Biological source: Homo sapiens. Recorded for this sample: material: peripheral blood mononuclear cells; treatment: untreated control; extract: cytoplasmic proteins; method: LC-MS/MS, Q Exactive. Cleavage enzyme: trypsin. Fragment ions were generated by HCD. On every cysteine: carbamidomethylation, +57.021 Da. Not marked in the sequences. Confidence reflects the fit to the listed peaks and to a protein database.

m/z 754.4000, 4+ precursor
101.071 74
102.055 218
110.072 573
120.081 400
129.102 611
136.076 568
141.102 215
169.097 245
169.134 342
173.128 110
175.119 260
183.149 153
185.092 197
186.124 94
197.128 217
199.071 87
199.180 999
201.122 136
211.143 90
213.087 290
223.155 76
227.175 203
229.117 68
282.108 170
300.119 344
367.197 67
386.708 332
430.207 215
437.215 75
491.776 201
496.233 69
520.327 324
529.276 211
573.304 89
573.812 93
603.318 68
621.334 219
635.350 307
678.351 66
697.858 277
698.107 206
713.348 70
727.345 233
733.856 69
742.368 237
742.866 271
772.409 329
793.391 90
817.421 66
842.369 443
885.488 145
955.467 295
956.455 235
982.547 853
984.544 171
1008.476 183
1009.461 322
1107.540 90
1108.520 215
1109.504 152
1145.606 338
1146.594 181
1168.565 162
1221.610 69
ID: LIPDSIGKDIEKACQSIYPLHDVFVR picked at isotope +1 (90%)
Modified residues: only the fixed ones | Molecular formula: C136H217N35O40S | Calculated mass: 3012.5743 Da | Explained intensity: 55% | Source protein: Small ribosomal subunit protein eS1 (RPS3A, P61247) | Precursor neutral mass: 3013.571 Da (M+1 peak)
Labelled peaks:
101.071,Imm-Q
102.055,Imm-E
110.072,Imm-H
120.081,Imm-F
136.076,Imm-Y
173.128,int(SI-CO)
175.119,y1
183.149,int(IP-CO)
185.092,int(PD-CO)
186.124,int(GK)
199.180,a2
201.122,int(SI)
211.143,int(IP)
213.087,int(PD)
227.175,b2
229.117,int(DI)
282.108,int(PDS-H2O)
300.119,int(PDS)
386.708,y6²⁺
491.776,y8²⁺
520.327,y4
573.304,y9²⁺
573.812,y9²⁺+i
621.334,y10-NH3²⁺
635.350,y5
772.409,y6
885.488,y7
982.547,y8
1145.606,y9